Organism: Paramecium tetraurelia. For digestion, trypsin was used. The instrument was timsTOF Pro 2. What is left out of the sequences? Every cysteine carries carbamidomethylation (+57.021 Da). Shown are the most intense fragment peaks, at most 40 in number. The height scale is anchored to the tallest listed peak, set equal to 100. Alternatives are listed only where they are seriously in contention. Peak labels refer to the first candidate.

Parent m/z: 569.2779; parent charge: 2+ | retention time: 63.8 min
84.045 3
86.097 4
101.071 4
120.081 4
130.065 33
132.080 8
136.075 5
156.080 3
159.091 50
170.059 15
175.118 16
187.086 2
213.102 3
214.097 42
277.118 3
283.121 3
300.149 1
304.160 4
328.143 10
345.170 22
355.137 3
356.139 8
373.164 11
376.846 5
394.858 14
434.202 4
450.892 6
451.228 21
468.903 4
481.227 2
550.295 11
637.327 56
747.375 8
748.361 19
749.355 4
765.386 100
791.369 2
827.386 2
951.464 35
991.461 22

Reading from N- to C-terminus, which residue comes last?
Arginine [R].

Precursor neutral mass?
First m/z − 1.00728, then × 2: 1136.541 Da.

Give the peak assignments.
84.045 is E-H2O immonium; 101.071 is Q immonium; 120.081 is F immonium; 159.091 is W immonium; 175.118 is y1+; 277.118 is int(FE); 304.160 is y2+; 345.170 is a2+; 373.164 is b2+; 434.202 is y3-NH3+; 451.228 is y3+; 550.295 is y4+; 637.327 is y5+; 747.375 is y6-H2O+; 748.361 is y6-NH3+; 765.386 is y6+; 951.464 is y7+

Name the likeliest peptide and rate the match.
WWQSVFER, probability 0.99

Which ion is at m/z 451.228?
That's y3+ at m/z 451.228, in other words the last 3 residues (FER), charge 1+.

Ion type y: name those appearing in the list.
y1, y2, y3, y4, y5, y6 and y7.